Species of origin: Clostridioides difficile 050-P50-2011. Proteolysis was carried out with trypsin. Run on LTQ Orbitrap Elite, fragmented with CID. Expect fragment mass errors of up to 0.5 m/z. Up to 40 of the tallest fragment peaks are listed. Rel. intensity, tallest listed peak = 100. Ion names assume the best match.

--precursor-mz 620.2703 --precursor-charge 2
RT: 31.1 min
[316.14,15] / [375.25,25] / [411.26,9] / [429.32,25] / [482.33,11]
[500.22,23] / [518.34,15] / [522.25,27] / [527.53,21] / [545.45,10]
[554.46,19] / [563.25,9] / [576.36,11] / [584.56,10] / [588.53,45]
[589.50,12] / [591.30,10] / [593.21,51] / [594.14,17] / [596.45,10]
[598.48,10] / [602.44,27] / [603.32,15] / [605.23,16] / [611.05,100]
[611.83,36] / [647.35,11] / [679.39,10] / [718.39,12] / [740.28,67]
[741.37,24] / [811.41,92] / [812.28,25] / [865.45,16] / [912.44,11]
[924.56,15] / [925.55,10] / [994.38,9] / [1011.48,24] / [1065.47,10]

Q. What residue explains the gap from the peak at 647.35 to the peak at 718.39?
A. Delta = 71.04; match: alanine (A) (residue mass 71.04).

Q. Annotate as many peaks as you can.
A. 375.25: y3 +EAR; 522.25: y4 +M(+15.99); 593.21: y5 +A; 740.28: y6 +M(+15.99); 811.41: y7 +A; 924.56: y8 +L; 527.53: y9++ +E; 316.14: b3 +ADE; 429.32: b4 +L; 500.22: b5 +A; 647.35: b6 +M(+15.99); 718.39: b7 +A; 865.45: b8 +M(+15.99); 994.38: b9 +E; 1065.47: b10 +A; 411.26: b4-H2O; 482.33: b5-H2O; 611.05: p-H2O++; 594.14: y5 iso1; 741.37: y6 iso1; 812.28: y7 iso1; 925.55: y8 iso1

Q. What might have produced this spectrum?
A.
1. ADELAM(+15.99)AM(+15.99)EAR (confidence 99%)

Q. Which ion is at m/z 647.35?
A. m/z 647.35, ion b6, the first 6 residues (ADELAM), charge 1+.

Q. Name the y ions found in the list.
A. y3, y4, y5, y6, y7, y8 and y9.

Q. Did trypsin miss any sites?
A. Zero missed sites.

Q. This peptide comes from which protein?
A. Energy-coupling factor transporter transmembrane protein EcfT (cbiQ_2, A0AAX3H4R6), residues 215 to 225 (not unique: other genes encoding it, 1).